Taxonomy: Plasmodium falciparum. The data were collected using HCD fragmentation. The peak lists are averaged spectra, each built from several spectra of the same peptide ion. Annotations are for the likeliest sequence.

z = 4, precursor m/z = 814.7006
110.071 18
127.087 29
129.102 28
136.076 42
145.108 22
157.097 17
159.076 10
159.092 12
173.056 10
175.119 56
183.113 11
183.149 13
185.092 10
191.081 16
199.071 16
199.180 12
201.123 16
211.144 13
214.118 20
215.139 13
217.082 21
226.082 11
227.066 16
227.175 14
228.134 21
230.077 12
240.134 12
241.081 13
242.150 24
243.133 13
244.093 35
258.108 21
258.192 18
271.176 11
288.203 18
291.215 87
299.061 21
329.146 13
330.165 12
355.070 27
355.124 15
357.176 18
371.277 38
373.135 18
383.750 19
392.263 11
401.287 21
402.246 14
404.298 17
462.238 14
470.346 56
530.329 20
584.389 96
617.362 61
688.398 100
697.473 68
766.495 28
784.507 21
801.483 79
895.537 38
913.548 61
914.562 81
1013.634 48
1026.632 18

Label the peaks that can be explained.
y1 175.119 | y2 288.203 | y3 401.287 | y4 530.329 | y5 617.362 | y6 688.398 | y7 801.483 | y8 914.562 | y9 1013.634 | b1 258.192 | b2 371.277 | b3 470.346 | b4 584.389 | b5 697.473 | b6 784.507 | b7 913.548 | b8 1026.632 | y2-NH3 271.176 | b6-H2O 766.495 | b7-H2O 895.537 | int VG-CO 129.102 | int VG 157.097 | int GT 159.076 | int GD 173.056 | int LS-H2O 183.113 | int SE-H2O 199.071 | int LL-CO 199.180 | int LS 201.123 | int VN 214.118 | int EL-CO 215.139 | int SE 217.082 | int LL 227.175 | int NL 228.134 | int GDG 230.077 | int LQ 242.150 | int EL 243.133 | int QD 244.093 | int QE 258.108 | int VGDG 329.146 | int LSE 330.165 | int DQE-H2O 355.124 | int LQD 357.176 | int DQE 373.135 | tag ion 145.108

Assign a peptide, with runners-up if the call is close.
#1 [+144.1021]-ILVNLSELQDQEVGDGTTSVVLLASELLR (prob. 99%)

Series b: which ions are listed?
b1, b2, b3, b4, b5, b6, b7 and b8.

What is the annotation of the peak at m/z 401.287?
m/z 401.287 is identified as y3, representing the last 3 residues (LLR), charge 1+.